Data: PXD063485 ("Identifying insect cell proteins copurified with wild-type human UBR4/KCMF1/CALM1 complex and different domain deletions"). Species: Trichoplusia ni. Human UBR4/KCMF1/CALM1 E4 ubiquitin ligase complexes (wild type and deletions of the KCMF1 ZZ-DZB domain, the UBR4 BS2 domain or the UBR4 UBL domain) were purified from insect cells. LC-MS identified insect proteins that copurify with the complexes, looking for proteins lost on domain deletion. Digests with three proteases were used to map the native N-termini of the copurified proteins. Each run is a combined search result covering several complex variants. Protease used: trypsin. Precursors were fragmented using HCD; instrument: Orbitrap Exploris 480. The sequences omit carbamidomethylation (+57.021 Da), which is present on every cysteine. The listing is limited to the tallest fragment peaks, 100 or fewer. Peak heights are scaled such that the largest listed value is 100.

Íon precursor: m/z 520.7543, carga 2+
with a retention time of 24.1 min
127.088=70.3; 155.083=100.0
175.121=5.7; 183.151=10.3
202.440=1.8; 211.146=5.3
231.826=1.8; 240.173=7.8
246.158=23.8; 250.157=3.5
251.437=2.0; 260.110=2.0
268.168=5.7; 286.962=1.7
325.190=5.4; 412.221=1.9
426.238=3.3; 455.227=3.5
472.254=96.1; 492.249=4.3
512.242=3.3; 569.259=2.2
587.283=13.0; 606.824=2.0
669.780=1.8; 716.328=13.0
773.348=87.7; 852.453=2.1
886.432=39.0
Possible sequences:
* GPLGEDPEAR (99%)
Cleavages seen: 8 of 9; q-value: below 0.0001; Organism: Trichoplusia ni; Order not fixed by the main ion series: P7-E8
Peak assignments: [(127.09, "a2"), (155.08, "b2"), (175.12, "y1"), (183.15, "internal PL-CO"), (211.15, "internal PL"), (240.17, "a3"), (246.16, "y2"), (250.16, "b3-H2O"), (268.17, "b3"), (325.19, "b4"), (455.23, "y4-NH3"), (472.25, "y4"), (492.25, "y9^2"), (512.24, "p-NH3^2"), (569.26, "b6"), (587.28, "y5"), (716.33, "y6"), (773.35, "y7"), (886.43, "y8")]